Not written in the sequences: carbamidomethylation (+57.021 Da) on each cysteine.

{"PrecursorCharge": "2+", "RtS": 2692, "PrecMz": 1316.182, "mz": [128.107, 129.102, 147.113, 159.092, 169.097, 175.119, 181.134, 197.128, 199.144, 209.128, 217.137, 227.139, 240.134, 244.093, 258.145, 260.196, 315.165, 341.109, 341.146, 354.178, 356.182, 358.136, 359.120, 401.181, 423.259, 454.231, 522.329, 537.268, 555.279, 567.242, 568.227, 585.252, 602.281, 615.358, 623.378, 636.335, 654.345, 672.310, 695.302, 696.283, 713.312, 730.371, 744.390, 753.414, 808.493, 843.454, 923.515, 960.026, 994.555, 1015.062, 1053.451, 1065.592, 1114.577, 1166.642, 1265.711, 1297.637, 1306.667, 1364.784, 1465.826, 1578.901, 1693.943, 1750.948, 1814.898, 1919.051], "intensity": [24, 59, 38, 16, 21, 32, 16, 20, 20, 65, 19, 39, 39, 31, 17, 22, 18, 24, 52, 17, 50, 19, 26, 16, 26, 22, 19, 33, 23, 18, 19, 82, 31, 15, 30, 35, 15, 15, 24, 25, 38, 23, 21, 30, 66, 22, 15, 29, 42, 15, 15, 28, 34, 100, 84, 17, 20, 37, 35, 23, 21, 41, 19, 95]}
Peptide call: [Acetyl]-LAENDQPAGDLTVVTAADGKTVYLK (0.60)
Precursor neutral mass: 2630.349 Da
Peak annotations: 128.107 = a1; 129.102 = y1-H2O; 147.113 = y1; 169.097 = internal-PA; 199.144 = a2; 209.128 = b2-H2O; 227.139 = b2; 244.093 = internal-EN; 260.196 = y2; 341.109 = internal-END-H2O; 341.146 = internal-DQP; 354.178 = internal-QPAG; 356.182 = b3; 358.136 = internal-NDQ; 359.120 = internal-END; 423.259 = y3; 454.231 = internal-PAGDL; 522.329 = y4; 555.279 = internal-PAGDLT; 567.242 = b5-H2O; 568.227 = b5-NH3; 585.252 = b5; 623.378 = y5; 695.302 = b6-H2O; 696.283 = b6-NH3; 713.312 = b6; 808.493 = y7; 923.515 = y8; 960.026 = y19(2+); 994.555 = y9; 1015.062 = y20-H2O(2+); 1053.451 = b10; 1065.592 = y10; 1166.642 = y11; 1265.711 = y12; 1364.784 = y13; 1465.826 = y14; 1578.901 = y15; 1693.943 = y16; 1750.948 = y17; 1919.051 = y19

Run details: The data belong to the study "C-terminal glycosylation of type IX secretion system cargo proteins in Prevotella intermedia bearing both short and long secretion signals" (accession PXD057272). Sample from Prevotella intermedia ATCC 25611 = DSM 20706. Conditions of this sample: strain: ATCC 25611; medium: brain-heart infusion and tryptic soy broth with hemin, vitamin K and cysteine; time: 24 h growth. Digested with trypsin. MS instrument: Orbitrap Fusion Lumos.